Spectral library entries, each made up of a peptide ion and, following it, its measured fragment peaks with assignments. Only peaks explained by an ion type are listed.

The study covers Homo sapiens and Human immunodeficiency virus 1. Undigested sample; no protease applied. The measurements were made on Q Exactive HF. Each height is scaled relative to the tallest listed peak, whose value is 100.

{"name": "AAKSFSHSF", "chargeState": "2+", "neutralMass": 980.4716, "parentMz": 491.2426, "ions": [[84.081, 100, "immonium K-NH3"], [101.107, 3, "immonium K"], [110.071, 32, "immonium H"], [115.087, 18, "a2"], [120.081, 20, "immonium F"], [143.082, 11, "b2"], [166.086, 10, "y1"], [235.108, 3, "y2-H2O"], [253.118, 16, "y2"], [271.177, 3, "b3"], [340.198, 3, "b4-H2O"], [358.208, 3, "b4"], [372.167, 5, "y3-H2O"], [390.178, 6, "y3"], [411.201, 4, "y7-H2O²⁺"], [459.199, 9, "y4-H2O"], [477.209, 5, "y4"], [592.310, 3, "b6"], [624.278, 3, "y5"], [693.300, 8, "y6-H2O"], [701.373, 17, "a7"], [711.310, 18, "y6"], [729.368, 15, "b7"], [788.400, 3, "a8"], [798.389, 4, "b8-H2O"], [816.400, 12, "b8"], [822.374, 3, "y7-NH3"], [839.405, 20, "y7"], [892.432, 4, "y8-H2O"], [910.442, 9, "y8"], [981.478, 20, "p"]]}
Confidence in the match: firm, 99%

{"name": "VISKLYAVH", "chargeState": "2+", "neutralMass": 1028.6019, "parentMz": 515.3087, "ions": [[72.081, 58, "immonium V"], [84.081, 52, "immonium K-NH3"], [86.097, 82, "immonium L/I"], [110.071, 39, "immonium H"], [136.076, 15, "immonium Y"], [143.118, 2, "int. AV-CO"], [156.077, 93, "y1"], [171.113, 4, "int. AV"], [173.129, 3, "int. IS-CO"], [185.165, 100, "a2"], [198.124, 5, "int. SK-H2O"], [201.123, 4, "int. IS"], [207.113, 5, "int. YA-CO"], [213.160, 25, "b2"], [216.134, 27, "int. SK"], [235.108, 4, "int. YA"], [237.135, 2, "y2-H2O"], [255.145, 12, "y2"], [277.155, 2, "int. LY"], [300.192, 4, "b3"], [311.208, 4, "int. ISK-H2O"], [326.182, 10, "y3"], [329.219, 4, "int. ISK"], [334.176, 2, "int. YAV"], [348.192, 7, "int. LYA"], [410.276, 1, "b4-H2O"], [428.287, 2, "b4"], [447.260, 5, "int. LYAV"], [476.287, 2, "int. KLYA"], [489.246, 17, "y4"], [492.282, 1, "int. SKLY"], [523.361, 3, "b5-H2O"], [541.371, 5, "b5"], [602.330, 21, "y5"], [704.435, 1, "b6"], [713.398, 2, "y6-NH3"], [730.424, 13, "y6"], [775.472, 5, "b7"], [799.446, 5, "y7-H2O"], [817.457, 62, "y7"], [874.540, 3, "b8"], [912.530, 2, "y8-H2O"], [930.542, 20, "y8"], [1029.610, 38, "p"]]}
Confidence in the match: firm, 99%